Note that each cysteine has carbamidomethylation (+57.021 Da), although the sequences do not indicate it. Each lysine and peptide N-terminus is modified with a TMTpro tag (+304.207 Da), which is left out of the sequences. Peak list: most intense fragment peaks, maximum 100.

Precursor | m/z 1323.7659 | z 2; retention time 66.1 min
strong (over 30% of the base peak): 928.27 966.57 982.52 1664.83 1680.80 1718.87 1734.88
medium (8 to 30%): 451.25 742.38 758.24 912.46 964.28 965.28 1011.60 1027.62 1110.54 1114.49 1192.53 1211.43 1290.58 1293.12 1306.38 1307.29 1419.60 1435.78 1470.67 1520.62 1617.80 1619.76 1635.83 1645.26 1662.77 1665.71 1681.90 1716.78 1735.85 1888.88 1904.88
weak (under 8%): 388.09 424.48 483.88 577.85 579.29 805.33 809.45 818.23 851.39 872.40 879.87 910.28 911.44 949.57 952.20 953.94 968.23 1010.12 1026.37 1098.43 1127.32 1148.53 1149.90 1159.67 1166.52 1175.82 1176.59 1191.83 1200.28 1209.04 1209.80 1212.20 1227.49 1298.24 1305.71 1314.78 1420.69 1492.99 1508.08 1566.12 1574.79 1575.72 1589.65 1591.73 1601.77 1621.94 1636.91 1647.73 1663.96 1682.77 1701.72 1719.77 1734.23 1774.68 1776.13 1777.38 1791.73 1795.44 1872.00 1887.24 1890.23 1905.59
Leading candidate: unidentified
Neutral mass: 2645.517 Da

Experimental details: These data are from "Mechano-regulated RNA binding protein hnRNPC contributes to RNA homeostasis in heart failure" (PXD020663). The sample was obtained from Homo sapiens. Enzyme: trypsin. The instrument was Orbitrap Fusion Lumos, and the fragmentation method was CID. Low-resolution MS/MS; allow 0.5 m/z on fragment masses.